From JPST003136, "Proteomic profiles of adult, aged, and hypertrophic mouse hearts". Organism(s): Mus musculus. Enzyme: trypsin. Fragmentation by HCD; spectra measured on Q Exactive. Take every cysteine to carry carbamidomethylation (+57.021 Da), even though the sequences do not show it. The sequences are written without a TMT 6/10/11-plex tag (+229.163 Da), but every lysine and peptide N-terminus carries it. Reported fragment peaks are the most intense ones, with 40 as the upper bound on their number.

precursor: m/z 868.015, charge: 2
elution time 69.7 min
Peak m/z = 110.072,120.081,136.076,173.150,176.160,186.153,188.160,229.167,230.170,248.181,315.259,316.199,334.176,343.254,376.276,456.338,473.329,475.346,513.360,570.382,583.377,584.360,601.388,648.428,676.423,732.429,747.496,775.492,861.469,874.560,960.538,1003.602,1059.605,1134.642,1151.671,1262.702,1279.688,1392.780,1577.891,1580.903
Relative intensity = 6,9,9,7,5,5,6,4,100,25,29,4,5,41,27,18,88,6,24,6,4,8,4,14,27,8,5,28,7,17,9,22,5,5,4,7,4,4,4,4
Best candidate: ILGYVVEMQPK
Confidence: 0.99
Not ruled out: none close
Mods: only the fixed ones; Calculated monoisotopic mass: 1734.0156 Da; Backbone bonds with an ion: 10 of 10; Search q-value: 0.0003; Source protein: Titin (Ttn, A2ASS6); Protein positions: 26033-26043; Organism: Mus musculus; Order not fixed by the main ion series: none
Peak identities:
376.276	y1+ +K
473.329	y2+ +P
601.388	y3+ +Q
732.429	y4+ +M
861.469	y5+ +E
960.538	y6+ +V
1059.605	y7+ +V
1279.688	y9+ +GY
1392.780	y10+ +L
343.254	b1+ +I
456.338	b2+ +L
513.360	b3+ +G
676.423	b4+ +Y
775.492	b5+ +V
874.560	b6+ +V
1003.602	b7+ +E
1134.642	b8+ +M
1262.702	b9+ +Q
583.377	y3-H2O+
584.360	y3-NH3+
315.259	a1+
648.428	a4+
747.496	a5+
334.176	internal LGY
136.076	imm. Y
230.170	tag ion